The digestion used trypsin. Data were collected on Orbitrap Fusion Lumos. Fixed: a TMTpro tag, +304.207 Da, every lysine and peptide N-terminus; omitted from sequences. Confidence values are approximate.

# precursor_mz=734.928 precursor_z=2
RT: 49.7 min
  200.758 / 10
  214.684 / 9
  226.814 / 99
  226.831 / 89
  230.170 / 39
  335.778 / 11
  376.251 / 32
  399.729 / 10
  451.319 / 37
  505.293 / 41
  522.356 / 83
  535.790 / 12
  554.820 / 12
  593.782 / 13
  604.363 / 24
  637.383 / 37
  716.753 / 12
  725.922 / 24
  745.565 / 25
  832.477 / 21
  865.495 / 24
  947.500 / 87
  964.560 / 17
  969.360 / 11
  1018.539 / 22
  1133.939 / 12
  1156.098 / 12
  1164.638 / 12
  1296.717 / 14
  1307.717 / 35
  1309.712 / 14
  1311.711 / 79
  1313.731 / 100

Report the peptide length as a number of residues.
Peptide length = 8 residues.

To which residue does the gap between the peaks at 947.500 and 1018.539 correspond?
The observed gap, 71.039, agrees with the residue mass of alanine (A), 71.037.

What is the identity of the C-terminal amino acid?
Residue: lysine (K).

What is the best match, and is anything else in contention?
AEVEVDAK
ID confidence: 99%
Alternatives: none

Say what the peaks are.
* 451.319 = y1
* 522.356 = y2
* 637.383 = y3
* 865.495 = y5
* 964.560 = y6
* 376.251 = b1
* 505.293 = b2
* 604.363 = b3
* 832.477 = b5
* 947.500 = b6
* 1018.539 = b7
* 725.922 = precursor-H2O²⁺

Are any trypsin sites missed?
No missed cleavages.

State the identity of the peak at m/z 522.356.
The peak at m/z 522.356 is assigned to y2, which represents the last 2 residues (AK), charge 1+.